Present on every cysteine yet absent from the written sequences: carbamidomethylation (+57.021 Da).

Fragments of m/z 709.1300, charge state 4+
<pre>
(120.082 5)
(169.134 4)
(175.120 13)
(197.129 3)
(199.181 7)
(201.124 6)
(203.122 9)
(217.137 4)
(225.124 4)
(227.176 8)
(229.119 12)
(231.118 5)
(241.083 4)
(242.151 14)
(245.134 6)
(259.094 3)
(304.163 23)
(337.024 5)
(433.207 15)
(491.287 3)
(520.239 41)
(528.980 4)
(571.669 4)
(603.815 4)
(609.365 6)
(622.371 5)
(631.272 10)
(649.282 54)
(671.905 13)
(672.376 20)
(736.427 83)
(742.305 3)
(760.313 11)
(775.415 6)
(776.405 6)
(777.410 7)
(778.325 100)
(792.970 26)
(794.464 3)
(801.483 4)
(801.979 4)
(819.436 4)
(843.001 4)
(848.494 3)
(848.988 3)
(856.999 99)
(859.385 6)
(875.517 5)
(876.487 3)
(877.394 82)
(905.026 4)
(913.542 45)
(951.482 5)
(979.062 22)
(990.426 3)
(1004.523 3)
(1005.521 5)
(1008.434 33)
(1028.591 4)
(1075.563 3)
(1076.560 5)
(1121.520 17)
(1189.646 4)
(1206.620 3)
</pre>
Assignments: 778.325 y6, 856.999 b15++, 736.427 b13++, 877.394 y7, 649.282 y5, 913.542 b16++, 520.239 y4, 1008.434 y8, 792.970 b14++, 304.163 y2, 979.062 b17++, 1121.520 y9, 433.207 y3, 242.151 b2, 671.905 b12++, 175.120 y1, 229.119 internal VE, 760.313 y6-H2O, 631.272 y5-H2O, 203.122 internal MV-CO, 227.176 internal LL, 199.181 internal LL-CO, 609.365 b16+++, 201.124 internal VT, 859.385 y7-H2O, 245.134 internal LM, 622.371 b11++, 231.118 internal MV, 169.134 internal PV-CO, 217.137 internal LM-CO, 241.083 internal EE-H2O, 571.669 b15+++, 905.026 b16-NH3++, 1028.591 b18++, 528.980 b14+++, 225.124 b2-NH3, 259.094 internal EE, 491.287 b13+++, 197.129 internal PV, 990.426 y8-H2O
Proposed sequence: LQLLNHRPVTAVEIQLMVEESEER (confident, 99%)
Modifications: none | Molecular formula: C122H205N35O40S | Precursor mass error: +3.7 ppm | Matched intensity: 87% | Bond coverage: 14 of 23 | Measured neutral mass: 2832.491 Da | Residues the ladder does not order: L1-Q2, L3-A11

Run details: The sample was obtained from Homo sapiens. Proteins were cut into peptides with trypsin. Which fragmentation method? HCD.